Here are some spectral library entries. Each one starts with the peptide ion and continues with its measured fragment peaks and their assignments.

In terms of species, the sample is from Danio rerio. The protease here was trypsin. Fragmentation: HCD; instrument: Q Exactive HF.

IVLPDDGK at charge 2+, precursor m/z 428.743
(110.07,20%)
(117.07,12%)
(120.08,86%)
(129.10,49%) <y1-18>
(130.09,24%) <y1-17>
(136.08,100%)
(143.12,11%)
(147.11,37%) <y1>
(157.13,15%)
(159.11,24%)
(169.10,13%)
(175.12,42%)
(185.09,13%)
(185.17,58%) <a2>
(187.14,13%)
(193.10,62%)
(199.18,20%)
(204.13,16%) <y2>
(213.09,16%)
(213.16,39%) <b2>
(213.94,34%)
(215.14,73%)
(221.09,13%)
(283.15,16%)
(290.15,13%)
(319.16,18%) <y3>
(359.03,13%)
(392.71,12%)
(409.19,12%)
(458.27,23%)
(522.27,32%)
(531.24,49%) <y5>
(546.33,25%)
(571.35,26%)
(615.31,13%)
(635.35,25%)
(644.33,40%) <y6>
(709.38,15%)
(713.39,16%)
(814.45,12%)
Confidence: almost certain

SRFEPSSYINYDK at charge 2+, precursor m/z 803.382
(110.07,15%)
(120.08,16%) <Imm-F>
(129.10,78%) <y1-18>
(130.09,27%) <y1-17>
(136.08,100%) <Imm-Y>
(147.11,70%) <y1>
(175.12,19%)
(178.05,22%)
(200.14,16%)
(213.03,95%)
(227.11,18%) <b2-17>
(262.14,56%) <y2>
(301.44,21%)
(425.20,42%) <y3>
(520.25,41%) <b4>
(539.24,33%) <y4>
(540.25,16%)
(563.83,16%)
(564.82,19%)
(771.38,94%)
(772.36,29%)
(785.39,23%)
(786.38,16%)
(791.37,20%) <b7>
(794.87,45%) <precursor-17^2>
(954.42,56%) <b8>
(1039.51,37%)
(1040.54,23%)
(1067.53,61%) <b9>
(1068.51,18%) <y9-18>
(1080.54,23%)
(1086.50,24%) <y9>
(1181.55,50%) <b10>
(1280.58,26%)
(1281.56,35%)
(1282.58,28%)
(1316.61,22%)
(1344.60,27%) <b11>
(1459.63,27%) <b12>
(1460.62,36%) <b12 iso1>
Confidence: almost certain

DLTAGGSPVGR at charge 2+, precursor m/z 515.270
(110.07,24%)
(120.08,43%)
(129.10,46%)
(130.09,16%)
(136.08,20%)
(145.10,55%)
(147.11,33%)
(169.10,14%)
(173.09,73%)
(175.12,64%) <y1>
(177.10,37%)
(201.12,79%) <a2>
(213.16,33%)
(229.12,45%) <b2>
(238.12,44%)
(262.15,55%)
(301.44,22%)
(312.15,15%)
(312.19,14%)
(369.23,61%)
(369.72,22%)
(375.14,17%)
(386.22,34%)
(414.72,16%)
(428.26,26%) <y4>
(482.31,47%)
(487.27,51%)
(497.30,15%)
(572.32,16%) <y6>
(591.31,30%)
(597.34,37%)
(601.37,19%)
(629.34,100%) <y7>
(640.32,18%)
(700.37,59%) <y8>
(739.39,21%)
(757.37,75%)
(801.42,47%) <y9>
(826.42,24%)
(856.44,30%)
Confidence: almost certain